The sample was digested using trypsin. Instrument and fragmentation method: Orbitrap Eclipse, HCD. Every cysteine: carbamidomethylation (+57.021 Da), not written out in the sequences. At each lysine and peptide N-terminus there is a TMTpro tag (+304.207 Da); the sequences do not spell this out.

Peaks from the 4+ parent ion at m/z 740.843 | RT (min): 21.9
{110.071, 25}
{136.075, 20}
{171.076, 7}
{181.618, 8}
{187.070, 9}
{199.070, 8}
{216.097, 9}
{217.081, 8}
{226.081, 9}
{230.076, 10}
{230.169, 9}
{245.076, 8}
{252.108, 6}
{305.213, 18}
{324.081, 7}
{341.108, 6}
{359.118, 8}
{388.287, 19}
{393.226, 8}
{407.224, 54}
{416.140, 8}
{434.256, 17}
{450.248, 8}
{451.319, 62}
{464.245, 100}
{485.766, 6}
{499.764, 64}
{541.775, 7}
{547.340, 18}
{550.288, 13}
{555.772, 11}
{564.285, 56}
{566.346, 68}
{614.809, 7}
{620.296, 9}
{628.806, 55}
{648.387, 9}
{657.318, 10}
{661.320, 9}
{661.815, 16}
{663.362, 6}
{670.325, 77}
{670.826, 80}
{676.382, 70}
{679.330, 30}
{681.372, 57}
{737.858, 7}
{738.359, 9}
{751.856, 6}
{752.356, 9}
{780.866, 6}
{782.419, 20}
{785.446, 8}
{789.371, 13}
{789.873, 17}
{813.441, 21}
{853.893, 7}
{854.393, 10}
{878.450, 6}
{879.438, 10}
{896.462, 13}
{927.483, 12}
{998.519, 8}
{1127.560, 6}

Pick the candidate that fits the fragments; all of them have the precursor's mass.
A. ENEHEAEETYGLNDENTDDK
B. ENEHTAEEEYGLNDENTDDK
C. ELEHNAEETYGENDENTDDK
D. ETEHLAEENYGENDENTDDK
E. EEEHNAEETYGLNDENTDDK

Option C. Matched b and y fragment ions: 7 for A, 7 for B, 20 for C, 9 for D and 7 for E.

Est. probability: 0.99
Matched peaks: 464.245 [b5++] | 670.826 [b9-H2O++ isotope] | 670.325 [b9-H2O++] | 676.382 [b3] | 566.346 [y2] | 499.764 [b6++] | 451.319 [y1] | 681.372 [y3] | 564.285 [b7++] | 628.806 [b8++] | 407.224 [b4++] | 679.330 [b9++] | 110.071 [imm. H] | 813.441 [b4] | 782.419 [y4] | 136.075 [imm. Y] | 305.213 [cleaved tag] | 547.340 [b2] | 434.256 [b1] | 789.873 [b11++ isotope] | 789.371 [b11++] | 896.462 [y5] | 927.483 [b5] | 555.772 [b7-NH3++] | 879.438 [y5-NH3] | 854.393 [b12++ isotope] | 230.076 [int. ND] | 187.070 [int. GE] | 752.356 [b10-H2O++ isotope] | 216.097 [int. NT] | 620.296 [b8-NH3++] | 648.387 [a3] | 998.519 [b6] | 416.140 [int. GEND] | 217.081 [int. TD] | 785.446 [a4] | 199.070 [int. TD-H2O] | 359.118 [int. END] | 245.076 [int. DE] | 853.893 [b12++] | 252.108 [int. HN] | 1127.560 [b7] | 751.856 [b10-H2O++] | 341.108 [int. END-H2O] | 663.362 [y3-H2O] | 878.450 [y5-H2O] | 780.866 [b11-NH3++]